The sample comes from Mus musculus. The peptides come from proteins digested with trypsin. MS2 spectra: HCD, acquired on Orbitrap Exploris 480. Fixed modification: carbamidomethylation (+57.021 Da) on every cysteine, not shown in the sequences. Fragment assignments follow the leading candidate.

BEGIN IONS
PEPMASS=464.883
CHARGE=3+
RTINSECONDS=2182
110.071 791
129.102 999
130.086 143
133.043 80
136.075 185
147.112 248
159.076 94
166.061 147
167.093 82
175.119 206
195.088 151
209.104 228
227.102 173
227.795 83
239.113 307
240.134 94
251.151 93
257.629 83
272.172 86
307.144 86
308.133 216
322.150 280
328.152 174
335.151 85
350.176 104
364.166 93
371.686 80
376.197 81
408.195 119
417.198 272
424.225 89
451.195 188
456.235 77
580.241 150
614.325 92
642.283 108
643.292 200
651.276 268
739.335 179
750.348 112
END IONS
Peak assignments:
y1-H2O: 129.10
imm(H): 110.07
b6++: 322.15
b4: 417.20
y6: 651.28
y1: 147.11
b2: 209.10
b6: 643.29
y4: 451.20
b3-H2O: 328.15
PE internal: 227.10
y5: 580.24
y1-NH3: 130.09
y7: 750.35
y3: 364.17
y2: 307.14
b5++: 257.63
imm(C(cam)): 133.04
b7++: 371.69
Interpretation: HAHAPEVAESGCK (99%)
Mods: only the fixed ones | Formula: C57H89N19O20S | Bonds covered: 10 of 12 | Source protein: Leucine-rich repeat serine/threonine-protein kinase 2 (Lrrk2, Q5S006) | Residues: 454-466 | Taxon: Mus musculus